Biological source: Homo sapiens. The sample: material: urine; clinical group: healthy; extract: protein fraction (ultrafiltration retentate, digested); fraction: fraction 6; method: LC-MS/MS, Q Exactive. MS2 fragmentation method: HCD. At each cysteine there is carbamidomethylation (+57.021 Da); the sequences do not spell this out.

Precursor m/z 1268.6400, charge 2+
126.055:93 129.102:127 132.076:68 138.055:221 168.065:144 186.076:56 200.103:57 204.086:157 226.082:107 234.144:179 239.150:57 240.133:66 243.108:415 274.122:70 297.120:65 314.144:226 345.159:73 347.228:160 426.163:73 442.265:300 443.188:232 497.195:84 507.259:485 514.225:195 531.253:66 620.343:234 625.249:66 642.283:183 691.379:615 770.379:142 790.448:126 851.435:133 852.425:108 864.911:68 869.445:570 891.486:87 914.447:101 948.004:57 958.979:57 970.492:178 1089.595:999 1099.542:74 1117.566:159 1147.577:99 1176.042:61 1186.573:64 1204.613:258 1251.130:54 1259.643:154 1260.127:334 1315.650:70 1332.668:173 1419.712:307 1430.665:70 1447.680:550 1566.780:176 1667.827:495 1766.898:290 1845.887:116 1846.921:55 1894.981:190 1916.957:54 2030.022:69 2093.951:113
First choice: NQAEAQKVTFSQDPTTVALCISK (high, 99%)
Mods: only the fixed ones
Formula: C108H178N30O38S
Mass error: +0.6 ppm
Intensity explained: 80%
Backbone bonds with an ion: 16 of 22
Protein: Nectin-2 (NECTIN2, Q92692)
Residues: 164-186
Protein's organism: Homo sapiens
Order not fixed by the main ion series: N1-Q2, S11-D13, P14-T16, S22-K23
Peak assignments:
1089.60: y10
691.38: y6
869.45: b8
1447.68: b13
1667.83: y15
507.26: y4
243.11: b2
1260.13: p-NH3^2
1419.71: y13
1766.90: y16
620.34: y5
443.19: b4
314.14: b3
514.23: b5
1894.98: y17
642.28: b6
234.14: y2
970.49: b9
1566.78: y14
347.23: y3
1117.57: b10
1259.64: p-H2O^2
770.38: b7
851.44: b8-H2O
129.10: y1-H2O
790.45: y7
1845.89: b17
852.43: b8-NH3
226.08: b2-NH3
914.45: b17-H2O^2
1147.58: y21^2
497.20: b5-NH3
1099.54: b10-H2O
426.16: b4-NH3
345.16: int ALC
274.12: int LC
1430.67: b13-NH3
2030.02: b19
864.91: b16-H2O^2
297.12: b3-NH3
1186.57: b11-H2O
948.00: y17^2
200.10: int QA